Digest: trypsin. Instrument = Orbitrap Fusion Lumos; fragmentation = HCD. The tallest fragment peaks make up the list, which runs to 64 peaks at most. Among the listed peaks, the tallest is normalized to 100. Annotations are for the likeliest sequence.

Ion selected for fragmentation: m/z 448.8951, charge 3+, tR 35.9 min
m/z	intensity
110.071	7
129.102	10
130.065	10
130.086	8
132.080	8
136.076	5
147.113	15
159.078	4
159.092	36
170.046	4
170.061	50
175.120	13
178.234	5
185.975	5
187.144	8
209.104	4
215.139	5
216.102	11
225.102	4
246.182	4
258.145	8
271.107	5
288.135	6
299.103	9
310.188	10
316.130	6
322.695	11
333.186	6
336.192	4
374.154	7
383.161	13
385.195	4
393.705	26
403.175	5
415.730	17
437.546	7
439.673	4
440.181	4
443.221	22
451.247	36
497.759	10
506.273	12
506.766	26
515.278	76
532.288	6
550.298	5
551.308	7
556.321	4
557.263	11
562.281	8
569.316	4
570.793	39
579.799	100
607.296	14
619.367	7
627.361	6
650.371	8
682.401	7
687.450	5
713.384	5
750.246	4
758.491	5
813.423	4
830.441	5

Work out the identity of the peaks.
W immonium 159.092; y1 175.120; a2 288.135; b2 316.130; y5(2+) 322.695; y7(2+) 415.730; p-NH3(3+) 443.221; y8(2+) 451.247; y9-H2O(2+) 506.273; y9-NH3(2+) 506.766; y9(2+) 515.278; y4-NH3 556.321; y10-H2O(2+) 570.793; y10(2+) 579.799; y5-NH3 627.361; y7-NH3 813.423; y7 830.441

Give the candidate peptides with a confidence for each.
WEQAGEAERLR, 99%